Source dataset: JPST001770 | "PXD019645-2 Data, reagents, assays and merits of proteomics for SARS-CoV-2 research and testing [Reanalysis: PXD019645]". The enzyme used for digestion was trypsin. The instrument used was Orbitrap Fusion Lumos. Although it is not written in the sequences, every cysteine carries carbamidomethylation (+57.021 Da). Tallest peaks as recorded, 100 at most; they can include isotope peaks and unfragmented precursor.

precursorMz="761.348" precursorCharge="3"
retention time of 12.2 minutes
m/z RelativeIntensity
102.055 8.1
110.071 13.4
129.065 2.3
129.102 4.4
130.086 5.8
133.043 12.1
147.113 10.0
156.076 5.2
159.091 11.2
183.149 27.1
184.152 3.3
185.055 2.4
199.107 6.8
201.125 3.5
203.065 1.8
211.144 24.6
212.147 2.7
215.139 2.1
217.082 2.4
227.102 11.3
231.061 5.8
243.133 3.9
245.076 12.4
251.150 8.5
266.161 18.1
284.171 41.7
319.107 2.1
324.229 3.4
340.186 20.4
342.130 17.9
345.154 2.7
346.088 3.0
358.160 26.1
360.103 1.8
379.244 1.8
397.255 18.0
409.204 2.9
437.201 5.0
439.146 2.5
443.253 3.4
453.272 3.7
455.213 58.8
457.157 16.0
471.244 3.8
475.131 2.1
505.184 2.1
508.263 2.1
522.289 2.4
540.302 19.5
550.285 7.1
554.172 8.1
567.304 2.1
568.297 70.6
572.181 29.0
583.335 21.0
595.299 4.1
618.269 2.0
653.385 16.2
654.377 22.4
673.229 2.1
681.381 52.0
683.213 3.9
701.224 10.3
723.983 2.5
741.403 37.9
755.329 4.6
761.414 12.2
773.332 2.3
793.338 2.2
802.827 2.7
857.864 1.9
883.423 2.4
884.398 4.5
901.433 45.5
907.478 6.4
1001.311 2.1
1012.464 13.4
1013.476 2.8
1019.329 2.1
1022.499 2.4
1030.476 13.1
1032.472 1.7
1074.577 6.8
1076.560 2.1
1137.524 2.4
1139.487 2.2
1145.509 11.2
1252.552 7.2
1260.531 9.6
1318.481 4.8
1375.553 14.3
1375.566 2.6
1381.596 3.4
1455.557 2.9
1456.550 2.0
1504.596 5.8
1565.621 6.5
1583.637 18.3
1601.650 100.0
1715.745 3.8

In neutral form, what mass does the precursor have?
2281.022 Da, obtained as 3 × (m/z − 1.00728).

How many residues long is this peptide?
Residue count: 19.

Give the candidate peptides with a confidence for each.
IPLEDIPEDDDECSAWLHK
P(correct): 99%

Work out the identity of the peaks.
147.113	y1
284.171	y2
397.255	y3
583.335	y4
654.377	y5
741.403	y6
901.433	y7
1030.476	y8
1145.509	y9
1260.531	y10
1375.553	y11
1504.596	y12
1601.650	y13
857.864	y14++
211.144	b2
324.229	b3
453.272	b4
568.297	b5
681.381	b6
907.478	b8
1022.499	b9
1137.524	b10
1252.552	b11
1381.596	b12
129.102	y1-H2O
130.086	y1-NH3
266.161	y2-H2O
379.244	y3-H2O
883.423	y7-H2O
884.398	y7-NH3
1012.464	y8-H2O
1583.637	y13-H2O
550.285	b5-H2O
183.149	a2
540.302	a5
653.385	a6
199.107	PE-CO internal
203.065	DD-CO internal
215.139	LE-CO internal
217.082	ED-CO internal
227.102	PE internal
231.061	DD internal
243.133	LE internal
245.076	ED internal
251.150	LH internal
319.107	CSA internal
340.186	PLE internal
342.130	PED internal
345.154	SAW internal
346.088	DDD internal
358.160	LED internal
360.103	EDD internal
455.213	PLED internal
457.157	PEDD internal
471.244	LEDI internal
475.131	EDDD internal
505.184	CSAW internal
508.263	AWLH internal
572.181	PEDDD internal
701.224	PEDDDE internal
102.055	imm(E)
110.071	imm(H)
133.043	imm(C(cam))
159.091	imm(W)
184.152	a2 13C
212.147	b2 13C
1013.476	y8-H2O 13C

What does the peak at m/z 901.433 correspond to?
At m/z 901.433: y7, corresponding to the last 7 residues (CSAWLHK), charge 1+.

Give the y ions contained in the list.
y1, y2, y3, y4, y5, y6, y7, y8, y9, y10, y11, y12, y13 and y14.

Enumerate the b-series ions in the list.
b2, b3, b4, b5, b6, b8, b9, b10, b11 and b12.

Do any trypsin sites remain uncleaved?
None present.